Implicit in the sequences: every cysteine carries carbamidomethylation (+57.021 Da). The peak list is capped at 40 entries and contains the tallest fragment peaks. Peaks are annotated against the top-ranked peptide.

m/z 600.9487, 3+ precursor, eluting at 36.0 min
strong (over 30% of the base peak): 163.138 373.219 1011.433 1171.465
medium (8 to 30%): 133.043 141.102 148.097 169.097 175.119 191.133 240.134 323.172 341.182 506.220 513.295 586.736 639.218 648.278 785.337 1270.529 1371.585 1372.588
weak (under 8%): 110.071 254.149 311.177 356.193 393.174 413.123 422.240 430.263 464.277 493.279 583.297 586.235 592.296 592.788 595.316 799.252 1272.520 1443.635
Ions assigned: y1 +R = 175.119; y3 +PT = 373.219; y5 +CD = 648.278; y6 +H = 785.337; y6 2+ = 393.174; y8 +PE = 1011.433; y8 2+ = 506.220; y9 +C = 1171.465; y9 2+ = 586.235; y10 +V = 1270.529; y11 +T = 1371.585; b2 +(me2+4)-SA = 191.133; b5 +PAA = 430.263; y3-NH3 = 356.193; b6-H2O = 513.295; a2 = 163.138; int(AP-CO) = 141.102; int(AP) = 169.097; int(APA) = 240.134; int(PAAT) = 341.182; int(HCD) = 413.123; int(PEHCD) = 639.218; H immonium = 110.071; C(cam) immonium = 133.043; y9 2+ 13C = 586.736; y11 13C = 1372.588
Peptide candidates: {"(me2+4)-SAPAATVCPEHCDPTR": "90%"}
Chemical formula: C73H113[2H]4N23O26S2
Mass error: +0.6 ppm
Explained intensity: 83%
Backbone bonds with an ion: 9 of 15
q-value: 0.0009
Protein: Serine protease HTRA1 (Htra1, Q9R118)

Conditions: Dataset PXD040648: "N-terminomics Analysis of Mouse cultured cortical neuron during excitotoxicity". The sample under study is from Mus musculus. The sample: strain: C57BL/6; material: primary cortical neurons (embryonic, 7 days in vitro); medium: neurobasal medium with B27; extract: N-terminal peptide enrichment (TAILS); fraction: fraction 1. The protease here was trypsin. MS2 spectra: HCD, acquired on LTQ Orbitrap.